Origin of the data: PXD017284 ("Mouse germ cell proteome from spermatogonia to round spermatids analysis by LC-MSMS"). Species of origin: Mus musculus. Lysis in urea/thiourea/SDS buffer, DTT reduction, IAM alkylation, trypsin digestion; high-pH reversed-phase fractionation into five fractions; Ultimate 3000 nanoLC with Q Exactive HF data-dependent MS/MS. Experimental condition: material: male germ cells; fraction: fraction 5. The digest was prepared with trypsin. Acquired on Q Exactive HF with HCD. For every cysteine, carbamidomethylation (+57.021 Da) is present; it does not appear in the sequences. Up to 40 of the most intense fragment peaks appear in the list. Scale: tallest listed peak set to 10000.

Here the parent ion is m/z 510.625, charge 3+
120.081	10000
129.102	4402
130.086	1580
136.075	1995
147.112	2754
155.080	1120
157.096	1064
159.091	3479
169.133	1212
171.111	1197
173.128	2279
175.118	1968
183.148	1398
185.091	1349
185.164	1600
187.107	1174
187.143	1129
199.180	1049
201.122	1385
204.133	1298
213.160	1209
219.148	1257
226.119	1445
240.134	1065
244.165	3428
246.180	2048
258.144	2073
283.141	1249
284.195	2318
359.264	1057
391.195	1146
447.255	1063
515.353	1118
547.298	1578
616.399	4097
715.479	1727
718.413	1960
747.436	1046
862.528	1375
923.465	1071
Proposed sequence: VSAQGPQFVTGVIVK
Probability: 0.99
PTMs: none; Theoretical neutral mass: 1528.8613 Da; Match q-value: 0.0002; Source protein: La-related protein 7 (Larp7, Q05CL8); Protein positions: 432-446; Protein's organism: Mus musculus; Neutral mass: 1528.853 Da; Order not shown by the fragments: V1-S2, Q4-Q7, F8-V9, G11-V12
Annotation: 120.081 -> imm F | 129.102 -> y1-H2O | 130.086 -> y1-NH3 | 147.112 -> y1 | 187.107 -> b2 | 240.134 -> b3-H2O | 246.180 -> y2 | 258.144 -> b3 | 283.141 -> int. QGP | 359.264 -> y3 | 515.353 -> y5 | 616.399 -> y6 | 862.528 -> y8